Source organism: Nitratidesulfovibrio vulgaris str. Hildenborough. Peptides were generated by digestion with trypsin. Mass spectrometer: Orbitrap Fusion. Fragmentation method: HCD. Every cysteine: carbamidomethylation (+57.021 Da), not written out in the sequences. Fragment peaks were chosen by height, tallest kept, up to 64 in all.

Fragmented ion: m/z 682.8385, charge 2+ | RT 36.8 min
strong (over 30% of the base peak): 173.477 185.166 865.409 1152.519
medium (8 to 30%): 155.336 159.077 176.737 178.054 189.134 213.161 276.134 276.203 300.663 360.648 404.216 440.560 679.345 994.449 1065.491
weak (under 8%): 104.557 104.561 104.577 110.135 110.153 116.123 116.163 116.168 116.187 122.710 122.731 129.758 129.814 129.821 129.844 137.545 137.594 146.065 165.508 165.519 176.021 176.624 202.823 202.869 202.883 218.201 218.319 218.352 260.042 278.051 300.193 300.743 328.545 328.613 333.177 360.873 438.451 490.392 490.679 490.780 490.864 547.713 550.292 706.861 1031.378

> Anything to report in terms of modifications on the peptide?
No, none.

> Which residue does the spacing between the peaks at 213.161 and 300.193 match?
The gap comes to 87.032. The residue that fits is serine (S), residue mass 87.032.

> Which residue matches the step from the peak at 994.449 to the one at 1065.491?
The interval measures 71.042 and matches alanine (A), residue mass 71.037.

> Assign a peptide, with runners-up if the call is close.
VISAEGEFQAADK
Est. probability: 99%

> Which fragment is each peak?
159.077 internal-SA, 185.166 a2, 213.161 b2, 276.134 internal-FQ, 300.193 b3, 333.177 y3, 404.216 y4, 679.345 y6, 865.409 y8, 994.449 y9, 1065.491 y10, 1152.519 y11

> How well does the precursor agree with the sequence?
Referenced to the computed m/z of 682.8383, the error is +0.4 ppm.

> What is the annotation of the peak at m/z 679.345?
At m/z 679.345: y6, corresponding to the last 6 residues (FQAADK), charge 1+.